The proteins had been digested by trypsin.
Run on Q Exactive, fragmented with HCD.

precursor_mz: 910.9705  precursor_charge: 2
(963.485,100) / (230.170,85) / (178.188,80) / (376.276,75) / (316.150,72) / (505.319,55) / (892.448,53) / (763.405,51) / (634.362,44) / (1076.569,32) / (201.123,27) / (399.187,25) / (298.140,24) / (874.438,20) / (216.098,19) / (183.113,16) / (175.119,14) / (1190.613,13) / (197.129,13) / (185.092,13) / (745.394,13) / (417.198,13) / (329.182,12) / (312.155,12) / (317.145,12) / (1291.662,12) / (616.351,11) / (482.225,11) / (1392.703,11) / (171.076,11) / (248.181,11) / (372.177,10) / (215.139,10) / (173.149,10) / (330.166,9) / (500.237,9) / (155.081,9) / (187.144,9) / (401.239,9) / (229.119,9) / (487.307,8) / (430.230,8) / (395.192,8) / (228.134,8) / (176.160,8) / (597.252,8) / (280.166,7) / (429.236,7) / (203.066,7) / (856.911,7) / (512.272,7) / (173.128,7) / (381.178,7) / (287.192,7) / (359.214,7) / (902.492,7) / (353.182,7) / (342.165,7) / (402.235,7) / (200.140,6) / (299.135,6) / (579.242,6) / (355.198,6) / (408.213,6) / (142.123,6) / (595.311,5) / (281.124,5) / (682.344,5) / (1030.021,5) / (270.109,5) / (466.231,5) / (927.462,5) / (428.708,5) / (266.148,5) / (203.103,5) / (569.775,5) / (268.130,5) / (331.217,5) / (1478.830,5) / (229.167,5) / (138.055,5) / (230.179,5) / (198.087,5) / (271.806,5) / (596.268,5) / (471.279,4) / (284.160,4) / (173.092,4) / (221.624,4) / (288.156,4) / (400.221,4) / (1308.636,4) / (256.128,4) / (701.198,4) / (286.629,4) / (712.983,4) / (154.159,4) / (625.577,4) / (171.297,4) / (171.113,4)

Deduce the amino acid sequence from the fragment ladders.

With m/z 910.9705 and charge 2+, the precursor has a neutral mass of 1819.926 Da.

Take water plus a proton (19.018) as the start and read the y series from the C-terminus:
y1 376.276: +357.258 = K(+229.16)
y2 505.319: +129.043 = E
y3 634.362: +129.043 = E
y4 763.405: +129.043 = E
y5 892.448: +129.043 = E
y6 963.485: +71.037 = A
y7 1076.569: +113.084 = L/I
y8 1190.613: +114.044 = N
y9 1291.662: +101.049 = T
y10 1392.703: +101.041 = T
Final y -> MH+: 428.23 = a stretch that the mass alone does not identify

b ions: N-terminus first, starting mass one proton (1.007):
b2 201.123: +200.116 = maybe L/I + S, or T + V; order not shown
b3 316.150: +115.027 = D
b4 429.236: +113.086 = L/I

From these steps alone: {200.116}DLTTNLAEEEEK(tmt). L = Leu or Ile.

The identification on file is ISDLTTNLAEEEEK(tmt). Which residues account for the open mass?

200.116 = IS (calculated 200.116)
Its calculated mass is 1819.925 Da, and the precursor gives 1819.926.

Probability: 99%
What each peak is: {"a(2)": 173.13, "b(2)-H2O": 183.11, "internal TT-H2O": 185.09, "internal LT-CO": 187.14, "internal LT-H2O": 197.13, "internal TN-H2O": 198.09, "internal NL-CO": 200.14, "b(2)": 201.12, "internal SD": 203.07, "internal TT": 203.10, "internal LT": 215.14, "internal TN": 216.10, "internal NL": 228.13, "internal DL": 229.12, "tag ion": 230.17, "a(3)": 288.16, "b(3)-H2O": 298.14, "internal TTN-H2O": 299.14, "internal DLT-H2O": 312.16, "b(3)": 316.15, "internal TTN": 317.15, "internal TNL": 329.18, "internal DLT": 330.17, "y(1)": 376.28, "internal TNLA": 400.22, "a(4)": 401.24, "internal SDLT": 417.20, "b(4)": 429.24, "internal LTTN": 430.23, "y(2)-H2O": 487.31, "y(2)": 505.32, "b(5)-H2O": 512.27, "y(3)-H2O": 616.35, "y(3)": 634.36, "y(4)-H2O": 745.39, "y(4)": 763.41, "y(5)-H2O": 874.44, "y(5)": 892.45, "y(6)": 963.49, "y(7)": 1076.57, "y(8)": 1190.61, "y(9)": 1291.66, "y(10)": 1392.70}